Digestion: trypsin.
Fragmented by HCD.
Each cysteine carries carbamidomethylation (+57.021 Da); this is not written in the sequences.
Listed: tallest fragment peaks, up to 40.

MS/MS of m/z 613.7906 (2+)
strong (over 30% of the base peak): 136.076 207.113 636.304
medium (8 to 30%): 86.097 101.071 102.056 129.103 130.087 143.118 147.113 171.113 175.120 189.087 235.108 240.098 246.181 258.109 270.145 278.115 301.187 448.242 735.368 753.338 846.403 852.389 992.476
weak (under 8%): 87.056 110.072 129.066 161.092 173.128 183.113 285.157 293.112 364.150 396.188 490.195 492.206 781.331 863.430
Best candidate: AYEQVGMSDVK
Assignment confidence: 0.99
PTMs: none; Formula: C52H83N13O19S; Monoisotopic mass: 1225.5649 Da; Error: +1.4 ppm; Residues whose order the peaks leave open: A1-Y2, G6-M7, S8-D9
What each peak is: Q immonium (101.071) | E immonium (102.056) | y1-H2O (129.103) | y1-NH3 (130.087) | Y immonium (136.076) | y1 (147.113) | a2 (207.113) | b2 (235.108) | EQ-H2O internal (240.098) | y2 (246.181) | EQ internal (258.109) | QVG internal (285.157) | YE internal (293.112) | b3 (364.150) | y4 (448.242) | b4 (492.206) | y6 (636.304) | y7 (735.368) | y8-NH3 (846.403) | y8 (863.430) | y9 (992.476)